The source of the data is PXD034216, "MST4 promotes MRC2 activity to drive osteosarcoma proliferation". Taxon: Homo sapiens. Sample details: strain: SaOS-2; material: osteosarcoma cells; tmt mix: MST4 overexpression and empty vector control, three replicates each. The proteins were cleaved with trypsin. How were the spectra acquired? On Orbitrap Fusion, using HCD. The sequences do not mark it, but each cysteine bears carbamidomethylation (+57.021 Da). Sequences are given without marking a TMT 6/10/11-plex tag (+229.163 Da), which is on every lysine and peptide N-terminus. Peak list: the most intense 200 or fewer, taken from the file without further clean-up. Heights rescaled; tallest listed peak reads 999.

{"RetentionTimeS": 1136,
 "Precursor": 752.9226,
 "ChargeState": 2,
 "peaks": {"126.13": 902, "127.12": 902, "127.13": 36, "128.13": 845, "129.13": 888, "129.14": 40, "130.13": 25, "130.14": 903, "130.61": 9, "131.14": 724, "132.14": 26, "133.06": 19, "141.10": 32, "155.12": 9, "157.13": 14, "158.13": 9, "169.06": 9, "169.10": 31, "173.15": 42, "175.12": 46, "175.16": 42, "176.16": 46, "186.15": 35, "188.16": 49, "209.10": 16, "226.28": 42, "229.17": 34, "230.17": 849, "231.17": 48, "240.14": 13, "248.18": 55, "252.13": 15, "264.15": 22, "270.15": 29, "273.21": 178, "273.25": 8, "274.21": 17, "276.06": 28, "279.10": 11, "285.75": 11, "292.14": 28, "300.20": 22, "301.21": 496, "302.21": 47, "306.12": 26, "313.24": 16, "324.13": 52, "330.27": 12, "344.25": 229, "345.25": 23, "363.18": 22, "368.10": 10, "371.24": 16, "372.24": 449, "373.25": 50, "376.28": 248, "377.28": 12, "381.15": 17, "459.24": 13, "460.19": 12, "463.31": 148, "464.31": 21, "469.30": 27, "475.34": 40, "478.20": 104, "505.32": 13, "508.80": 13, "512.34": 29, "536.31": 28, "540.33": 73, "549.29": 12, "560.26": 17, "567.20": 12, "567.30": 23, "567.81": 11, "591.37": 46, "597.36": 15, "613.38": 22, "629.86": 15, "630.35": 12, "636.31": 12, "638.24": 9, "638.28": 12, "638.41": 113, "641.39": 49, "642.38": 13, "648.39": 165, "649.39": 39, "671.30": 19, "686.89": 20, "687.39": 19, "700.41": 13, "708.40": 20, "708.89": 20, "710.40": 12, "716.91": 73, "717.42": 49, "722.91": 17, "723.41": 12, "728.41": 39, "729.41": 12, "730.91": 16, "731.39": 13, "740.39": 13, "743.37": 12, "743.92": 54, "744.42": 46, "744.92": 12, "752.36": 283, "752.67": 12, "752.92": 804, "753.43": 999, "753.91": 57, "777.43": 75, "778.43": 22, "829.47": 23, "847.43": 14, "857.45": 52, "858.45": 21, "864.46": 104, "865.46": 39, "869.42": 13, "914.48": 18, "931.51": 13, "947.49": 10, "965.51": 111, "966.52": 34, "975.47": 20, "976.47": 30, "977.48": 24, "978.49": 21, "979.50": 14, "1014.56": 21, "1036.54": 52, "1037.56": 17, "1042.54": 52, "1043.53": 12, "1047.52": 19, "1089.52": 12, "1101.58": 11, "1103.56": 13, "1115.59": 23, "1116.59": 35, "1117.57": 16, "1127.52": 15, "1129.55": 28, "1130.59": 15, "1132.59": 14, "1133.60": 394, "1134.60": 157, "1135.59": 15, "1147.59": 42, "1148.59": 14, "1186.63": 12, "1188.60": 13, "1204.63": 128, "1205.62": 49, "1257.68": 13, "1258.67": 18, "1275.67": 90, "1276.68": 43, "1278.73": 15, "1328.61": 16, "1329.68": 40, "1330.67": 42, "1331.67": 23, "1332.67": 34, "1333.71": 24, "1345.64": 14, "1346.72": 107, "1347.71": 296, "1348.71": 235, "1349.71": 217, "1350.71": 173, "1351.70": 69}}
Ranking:
1. AAPATSEGQSK (0.99)
Mods: only the fixed ones | Molecular formula: C58[13C]8H111N15[15N]2O22 | Precursor mass error: +0.5 ppm | Organism: Homo sapiens | Residues the ladder does not order: none
Peak identities:
126.13	reporter
127.12	reporter
127.13	reporter
128.13	reporter
129.13	reporter
129.14	reporter
130.13	reporter
130.14	reporter
131.14	reporter
132.14	reporter isotope
141.10	internal-AP-CO
169.10	internal-AP
230.17	whole tag
231.17	whole tag isotope
240.14	internal-APA
252.13	internal-PAT-H2O
270.15	internal-PAT
273.21	a1
274.21	a1 isotope
301.21	b1
302.21	b1 isotope
344.25	a2
345.25	a2 isotope
372.24	b2
373.25	b2 isotope
376.28	y1
377.28	y1 isotope
463.31	y2
464.31	y2 isotope
469.30	b3
512.34	a4
540.33	b4
567.30	y9^2
567.81	y9^2 isotope
591.37	y3
613.38	a5
641.39	b5
648.39	y4
649.39	y4 isotope
710.40	b6-H2O
728.41	b6
729.41	b6 isotope
743.92	p-H2O^2
744.42	p-H2O^2 isotope
744.92	p-H2O^2 2nd isotope
752.92	p^2
753.43	p^2 isotope
777.43	y5
778.43	y5 isotope
847.43	y6-NH3
857.45	b7
858.45	b7 isotope
864.46	y6
865.46	y6 isotope
914.48	b8
947.49	y7-H2O
965.51	y7
966.52	y7 isotope
1036.54	y8
1042.54	b9
1043.53	b9 isotope
1115.59	y9-H2O
1133.60	y9
1134.60	y9 isotope
1186.63	y10-H2O
1204.63	y10